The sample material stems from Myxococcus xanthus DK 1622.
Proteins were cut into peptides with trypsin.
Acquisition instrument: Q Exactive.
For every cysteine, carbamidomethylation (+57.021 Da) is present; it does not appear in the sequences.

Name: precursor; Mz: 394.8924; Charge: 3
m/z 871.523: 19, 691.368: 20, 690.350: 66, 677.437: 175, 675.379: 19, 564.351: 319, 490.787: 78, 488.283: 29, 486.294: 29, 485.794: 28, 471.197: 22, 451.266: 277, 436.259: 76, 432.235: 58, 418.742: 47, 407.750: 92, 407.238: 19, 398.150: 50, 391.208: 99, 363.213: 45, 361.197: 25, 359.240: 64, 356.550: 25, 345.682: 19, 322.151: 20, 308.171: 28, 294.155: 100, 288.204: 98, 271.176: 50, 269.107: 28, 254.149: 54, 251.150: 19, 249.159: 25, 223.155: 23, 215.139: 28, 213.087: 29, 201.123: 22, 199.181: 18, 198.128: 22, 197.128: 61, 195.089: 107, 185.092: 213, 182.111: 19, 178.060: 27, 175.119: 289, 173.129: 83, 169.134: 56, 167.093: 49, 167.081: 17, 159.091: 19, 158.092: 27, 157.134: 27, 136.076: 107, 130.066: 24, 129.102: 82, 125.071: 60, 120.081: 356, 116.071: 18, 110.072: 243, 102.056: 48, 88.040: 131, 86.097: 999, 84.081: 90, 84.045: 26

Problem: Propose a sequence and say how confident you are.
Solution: DPVGHILYLR (near certain, 99%)

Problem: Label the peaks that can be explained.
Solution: 86.097 = immonium L/I, 88.040 = a1, 110.072 = immonium H, 136.076 = immonium Y, 158.092 = y1-NH3, 167.093 = int. GH-CO, 169.134 = int. PV-CO, 175.119 = y1, 185.092 = a2, 195.089 = int. GH, 197.128 = int. PV, 213.087 = b2, 223.155 = int. HI-CO, 251.150 = int. HI, 254.149 = int. PVG, 271.176 = y2-NH3, 288.204 = y2, 294.155 = int. VGH, 308.171 = int. GHI, 356.550 = y9 3+, 391.208 = int. PVGH, 407.238 = int. VGHI, 407.750 = y6 2+, 436.259 = y7 2+, 451.266 = y3, 485.794 = y8 2+, 486.294 = y8 2+ iso1, 564.351 = y4, 677.437 = y5, 871.523 = y7